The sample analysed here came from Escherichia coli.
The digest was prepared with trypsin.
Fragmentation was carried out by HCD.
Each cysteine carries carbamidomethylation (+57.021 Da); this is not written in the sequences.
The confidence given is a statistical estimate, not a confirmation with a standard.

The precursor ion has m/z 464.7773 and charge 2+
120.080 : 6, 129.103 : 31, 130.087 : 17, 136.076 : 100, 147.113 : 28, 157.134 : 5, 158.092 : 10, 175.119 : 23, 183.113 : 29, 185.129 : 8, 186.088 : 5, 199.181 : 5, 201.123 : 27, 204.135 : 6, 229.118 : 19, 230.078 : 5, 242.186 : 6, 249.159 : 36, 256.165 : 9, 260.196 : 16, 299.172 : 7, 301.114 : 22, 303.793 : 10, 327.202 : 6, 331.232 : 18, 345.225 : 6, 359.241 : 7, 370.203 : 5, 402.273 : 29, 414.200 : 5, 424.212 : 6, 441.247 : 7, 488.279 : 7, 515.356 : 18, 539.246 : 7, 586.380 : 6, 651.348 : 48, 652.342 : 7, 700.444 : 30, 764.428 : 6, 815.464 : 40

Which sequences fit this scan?
LN[Deamidated]NALAAIK
Match confidence: 99%
Other contenders: -

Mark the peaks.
{"y1-H2O": 129.103, "y1-NH3": 130.087, "y1": 147.113, "internal AL-CO": 157.134, "internal NA-CO": 158.092, "internal AL": 185.129, "internal NA": 186.088, "a2": 201.123, "b2": 229.118, "internal N[Deamidated]N": 230.078, "y2-H2O": 242.186, "internal ALA": 256.165, "y2": 260.196, "internal NAL": 299.172, "internal N[Deamidated]NA": 301.114, "internal ALAA": 327.202, "y3": 331.232, "y4": 402.273, "b4": 414.200, "y5": 515.356, "b7-H2O": 651.348, "b7-NH3": 652.342, "y7": 700.444, "b8-H2O": 764.428, "y8": 815.464}